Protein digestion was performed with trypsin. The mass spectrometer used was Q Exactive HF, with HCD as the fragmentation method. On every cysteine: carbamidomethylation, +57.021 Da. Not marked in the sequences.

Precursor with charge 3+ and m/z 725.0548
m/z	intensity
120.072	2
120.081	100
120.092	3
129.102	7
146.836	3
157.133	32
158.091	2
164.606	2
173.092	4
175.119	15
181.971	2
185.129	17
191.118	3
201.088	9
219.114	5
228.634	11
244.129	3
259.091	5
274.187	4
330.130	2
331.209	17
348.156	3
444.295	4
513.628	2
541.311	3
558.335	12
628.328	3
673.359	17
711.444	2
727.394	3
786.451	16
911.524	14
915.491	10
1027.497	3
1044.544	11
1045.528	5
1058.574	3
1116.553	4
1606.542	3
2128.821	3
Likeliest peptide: ALVDKLAAEFAEELDNLGVR (65%) / AIVDKLAAEFAEELDNLGVR (30%)
The I/L forms fit the peaks equally well.
Labelled peaks (top candidate):
F immonium 120.081
a(2)+ 157.133
y(1)-NH3+ 158.091
int. AE-CO 173.092
y(1)+ 175.119
b(2)+ 185.129
int. FA-CO 191.118
int. AE 201.088
int. FA 219.114
int. DK 244.129
int. EE 259.091
y(2)+ 274.187
int. AEE 330.130
y(3)+ 331.209
int. AEF 348.156
y(4)+ 444.295
y(5)-NH3+ 541.311
y(5)+ 558.335
y(6)+ 673.359
b(7)+ 711.444
y(7)+ 786.451
b(9)+ 911.524
y(8)+ 915.491
y(9)-NH3+ 1027.497
y(9)+ 1044.544
b(10)+ 1058.574